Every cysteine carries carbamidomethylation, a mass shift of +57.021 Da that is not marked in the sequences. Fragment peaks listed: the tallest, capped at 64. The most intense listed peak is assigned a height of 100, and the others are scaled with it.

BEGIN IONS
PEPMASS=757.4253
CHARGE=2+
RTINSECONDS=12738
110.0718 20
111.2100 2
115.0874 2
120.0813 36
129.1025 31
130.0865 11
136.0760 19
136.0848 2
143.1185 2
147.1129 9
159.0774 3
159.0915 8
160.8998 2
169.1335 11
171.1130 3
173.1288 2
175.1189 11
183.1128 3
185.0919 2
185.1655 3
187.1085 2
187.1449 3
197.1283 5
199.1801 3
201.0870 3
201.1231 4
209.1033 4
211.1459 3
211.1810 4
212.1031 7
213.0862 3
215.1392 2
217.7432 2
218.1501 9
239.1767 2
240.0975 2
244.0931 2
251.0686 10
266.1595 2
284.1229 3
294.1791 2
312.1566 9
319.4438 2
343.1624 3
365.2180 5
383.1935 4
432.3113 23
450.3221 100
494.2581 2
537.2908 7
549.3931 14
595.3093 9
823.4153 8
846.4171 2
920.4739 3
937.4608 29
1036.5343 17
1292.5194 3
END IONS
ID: HVKLVNEVTEFAK, probability 0.99
Modifications: none; Chemical formula: C69H112N18O20; Monoisotopic mass: 1512.8300 Da; Matched intensity: 38%; Bond coverage: 8 of 12; Species: Homo sapiens; Neutral mass: 1512.836 Da; Stretches of unproven order: H1-L4, E7-V8
Peak labels: {"imm H": 110.0718, "imm F": 120.0813, "y1-H2O": 129.1025, "y1-NH3": 130.0865, "y1": 147.1129, "y2-NH3": 201.1231, "y2": 218.1501, "internal VNE": 343.1624, "y3": 365.2180, "y4": 494.2581, "y5": 595.3093, "y7": 823.4153, "y8": 937.4608, "y9": 1036.5343}

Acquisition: Taxonomy: Homo sapiens. The sample: material: colon mucosa biopsy; clinical group: rheumatoid arthritis, gastrointestinal healthy; method: label-free LC-MS/MS, Q Exactive Plus, positive DDA. These are HCD spectra.